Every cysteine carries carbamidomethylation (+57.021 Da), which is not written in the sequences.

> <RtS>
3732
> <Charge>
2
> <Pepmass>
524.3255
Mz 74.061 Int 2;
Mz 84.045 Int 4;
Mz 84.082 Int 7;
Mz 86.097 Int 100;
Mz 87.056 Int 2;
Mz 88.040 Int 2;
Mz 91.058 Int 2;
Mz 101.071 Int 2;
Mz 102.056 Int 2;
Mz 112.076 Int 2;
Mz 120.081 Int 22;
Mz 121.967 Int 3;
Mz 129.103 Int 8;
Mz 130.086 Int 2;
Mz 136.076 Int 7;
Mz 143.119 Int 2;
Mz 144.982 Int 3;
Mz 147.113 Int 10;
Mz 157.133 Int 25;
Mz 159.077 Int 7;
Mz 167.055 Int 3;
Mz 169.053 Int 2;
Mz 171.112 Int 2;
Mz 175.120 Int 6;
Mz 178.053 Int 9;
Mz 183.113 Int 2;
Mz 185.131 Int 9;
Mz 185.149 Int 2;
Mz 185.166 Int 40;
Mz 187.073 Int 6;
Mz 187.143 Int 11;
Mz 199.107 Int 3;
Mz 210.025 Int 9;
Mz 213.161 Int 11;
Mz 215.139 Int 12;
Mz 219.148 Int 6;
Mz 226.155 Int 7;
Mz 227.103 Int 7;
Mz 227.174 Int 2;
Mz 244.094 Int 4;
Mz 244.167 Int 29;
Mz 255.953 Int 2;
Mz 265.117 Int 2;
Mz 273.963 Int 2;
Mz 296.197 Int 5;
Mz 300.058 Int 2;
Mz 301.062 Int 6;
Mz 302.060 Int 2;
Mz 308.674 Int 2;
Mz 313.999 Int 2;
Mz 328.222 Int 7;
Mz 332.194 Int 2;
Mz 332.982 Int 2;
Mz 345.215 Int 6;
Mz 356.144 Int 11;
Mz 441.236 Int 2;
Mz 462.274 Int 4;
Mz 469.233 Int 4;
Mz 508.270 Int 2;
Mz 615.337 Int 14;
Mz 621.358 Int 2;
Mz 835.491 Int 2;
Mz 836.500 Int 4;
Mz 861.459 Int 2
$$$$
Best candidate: LVTLLYTPK
Estimated probability: 99%
Modifications: none
Elemental formula: C51H86N10O13
Mass error: -1.1 ppm
Bond coverage: 6 of 8
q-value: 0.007
Protein match: Aminopeptidase, putative (Tb11.02.4440, Q385B0)
Location: 269-277
Protein's organism: Trypanosoma brucei
Fragment assignments:
- 86.10: Imm-L/I
- 185.17: a2
- 244.17: y2
- 215.14: int(TL)
- 187.14: int(TL-CO)
- 213.16: b2
- 147.11: y1
- 129.10: y1-H2O
- 84.08: Imm-K-NH3
- 226.16: y2-H2O
- 328.22: int(TLL)
- 136.08: Imm-Y
- 345.22: y3
- 296.20: b3-H2O
- 199.11: int(TP)
- 265.12: int(YT)
- 130.09: y1-NH3
- 835.49: y7
- 74.06: Imm-T
- 508.27: y4
- 227.17: int(LL)
- 621.36: y5
- 171.11: int(TP-CO)

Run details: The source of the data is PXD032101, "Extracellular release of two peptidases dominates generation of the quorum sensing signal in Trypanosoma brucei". Biological source: Trypanosoma brucei. Sample details: material: culture supernatant (released proteins); medium: Creek's Minimal Medium without serum; time: stumpy form; extract: acetone-precipitated protein, in-gel trypsin digest. Proteins were cut into peptides with trypsin. Spectrometer: Q Exactive.